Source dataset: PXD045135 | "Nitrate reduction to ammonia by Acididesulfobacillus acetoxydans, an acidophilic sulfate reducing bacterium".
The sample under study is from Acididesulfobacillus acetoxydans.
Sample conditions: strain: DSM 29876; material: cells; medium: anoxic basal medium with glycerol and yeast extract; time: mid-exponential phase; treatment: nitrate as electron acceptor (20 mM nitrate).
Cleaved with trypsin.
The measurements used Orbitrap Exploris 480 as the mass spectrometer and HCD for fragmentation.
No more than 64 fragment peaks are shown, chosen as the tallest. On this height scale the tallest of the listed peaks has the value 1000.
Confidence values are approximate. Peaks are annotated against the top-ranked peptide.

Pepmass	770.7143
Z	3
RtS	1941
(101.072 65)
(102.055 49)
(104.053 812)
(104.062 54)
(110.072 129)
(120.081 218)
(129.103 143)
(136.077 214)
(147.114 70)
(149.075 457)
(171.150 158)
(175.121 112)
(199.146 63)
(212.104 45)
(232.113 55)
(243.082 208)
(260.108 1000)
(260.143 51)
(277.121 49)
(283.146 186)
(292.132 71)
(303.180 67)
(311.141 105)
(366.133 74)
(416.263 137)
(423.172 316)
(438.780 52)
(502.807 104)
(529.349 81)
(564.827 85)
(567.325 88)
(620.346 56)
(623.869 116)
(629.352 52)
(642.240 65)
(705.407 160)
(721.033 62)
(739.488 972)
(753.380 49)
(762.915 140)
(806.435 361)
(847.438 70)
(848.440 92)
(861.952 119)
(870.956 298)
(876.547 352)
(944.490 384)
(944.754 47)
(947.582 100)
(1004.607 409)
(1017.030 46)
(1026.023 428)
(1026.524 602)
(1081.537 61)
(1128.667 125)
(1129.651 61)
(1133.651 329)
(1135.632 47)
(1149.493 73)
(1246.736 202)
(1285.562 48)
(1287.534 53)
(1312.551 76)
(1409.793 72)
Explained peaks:
m/z 101.072: imm Q
m/z 102.055: imm E
m/z 104.053: imm M
m/z 110.072: imm H
m/z 120.081: imm F
m/z 136.077: imm Y
m/z 175.121: y1
m/z 232.113: a2
m/z 243.082: b2-NH3
m/z 260.108: b2
m/z 277.121: int(FE)
m/z 283.146: int(YF-CO)
m/z 292.132: int(QY)
m/z 303.180: y2
m/z 311.141: int(YF)
m/z 366.133: int(SDY)
m/z 416.263: y3
m/z 423.172: b3
m/z 438.780: y7^2
m/z 502.807: y9^2
m/z 529.349: y4
m/z 567.325: y10^2
m/z 623.869: y11^2
m/z 705.407: y12^2
m/z 739.488: y6
m/z 762.915: y13^2
m/z 806.435: y14^2
m/z 861.952: y15-H2O^2
m/z 870.956: y15^2
m/z 876.547: y7
m/z 944.490: y16^2
m/z 947.582: y8
m/z 1004.607: y9
m/z 1026.023: y17^2
m/z 1026.524: y17^2 isotope
m/z 1081.537: y18-NH3^2
m/z 1133.651: y10
m/z 1246.736: y11
m/z 1409.793: y12
Proposed peptide: MQYFESDYLEGAHPLILQR, almost certain, 99%
PTMs: none
Calculated monoisotopic mass: 2309.1151 Da
Intensity explained: 81%
Backbone bonds with an ion: 16 of 18
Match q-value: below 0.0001
Source protein: Threonine aldolase (DEACI_2812, A0A8S0W994)